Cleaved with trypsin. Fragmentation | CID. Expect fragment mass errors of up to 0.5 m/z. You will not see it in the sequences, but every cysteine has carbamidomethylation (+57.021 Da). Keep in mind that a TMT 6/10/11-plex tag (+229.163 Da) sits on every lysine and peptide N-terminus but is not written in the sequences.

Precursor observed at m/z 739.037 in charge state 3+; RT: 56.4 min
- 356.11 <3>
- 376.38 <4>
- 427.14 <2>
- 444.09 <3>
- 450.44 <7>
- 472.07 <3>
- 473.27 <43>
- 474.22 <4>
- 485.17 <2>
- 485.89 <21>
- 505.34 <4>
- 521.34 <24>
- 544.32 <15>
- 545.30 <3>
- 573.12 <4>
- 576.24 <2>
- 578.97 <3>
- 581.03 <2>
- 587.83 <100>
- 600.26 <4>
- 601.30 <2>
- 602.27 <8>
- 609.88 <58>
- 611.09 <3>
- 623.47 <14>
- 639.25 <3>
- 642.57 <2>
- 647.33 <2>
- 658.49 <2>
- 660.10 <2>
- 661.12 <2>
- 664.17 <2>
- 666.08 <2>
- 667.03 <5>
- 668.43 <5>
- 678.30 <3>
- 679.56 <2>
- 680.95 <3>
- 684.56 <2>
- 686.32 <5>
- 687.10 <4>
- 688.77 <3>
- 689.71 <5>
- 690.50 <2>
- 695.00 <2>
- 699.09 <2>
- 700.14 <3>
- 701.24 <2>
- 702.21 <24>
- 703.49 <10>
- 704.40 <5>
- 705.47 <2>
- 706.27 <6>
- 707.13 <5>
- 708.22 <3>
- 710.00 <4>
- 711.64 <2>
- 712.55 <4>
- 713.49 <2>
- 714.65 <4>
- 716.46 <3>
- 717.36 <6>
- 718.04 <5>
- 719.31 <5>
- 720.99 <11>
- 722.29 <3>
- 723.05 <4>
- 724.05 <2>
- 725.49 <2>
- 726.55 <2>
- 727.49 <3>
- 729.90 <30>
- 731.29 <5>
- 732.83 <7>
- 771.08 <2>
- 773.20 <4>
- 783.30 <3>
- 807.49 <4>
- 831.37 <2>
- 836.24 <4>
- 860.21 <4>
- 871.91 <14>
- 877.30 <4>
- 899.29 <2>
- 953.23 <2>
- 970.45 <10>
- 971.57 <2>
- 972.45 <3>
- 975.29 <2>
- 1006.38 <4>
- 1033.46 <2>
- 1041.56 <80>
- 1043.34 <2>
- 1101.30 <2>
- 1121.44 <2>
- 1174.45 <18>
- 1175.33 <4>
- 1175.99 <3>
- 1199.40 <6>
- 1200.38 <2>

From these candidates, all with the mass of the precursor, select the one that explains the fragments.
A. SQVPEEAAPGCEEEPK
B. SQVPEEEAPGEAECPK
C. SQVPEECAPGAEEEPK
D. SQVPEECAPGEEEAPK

Chosen: A (SQVPEEAAPGCEEEPK). Matching the b and y ions to the spectrum gives 15 for A, 7 for B, 11 for C and 8 for D.

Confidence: 0.99
Fragment ions: y2 at 473.27, y3 at 602.27, y4 at 731.29, y8 at 1174.45, y8²⁺ at 587.83, y9²⁺ at 623.47, b3 at 544.32, b7 at 970.45, b7²⁺ at 485.89, b8 at 1041.56, b8²⁺ at 521.34, b11²⁺ at 678.30, b14²⁺ at 871.91, y2 M+1 at 474.22, b3 M+1 at 545.30, b7 M+1 at 971.57, y8 M+1 at 1175.33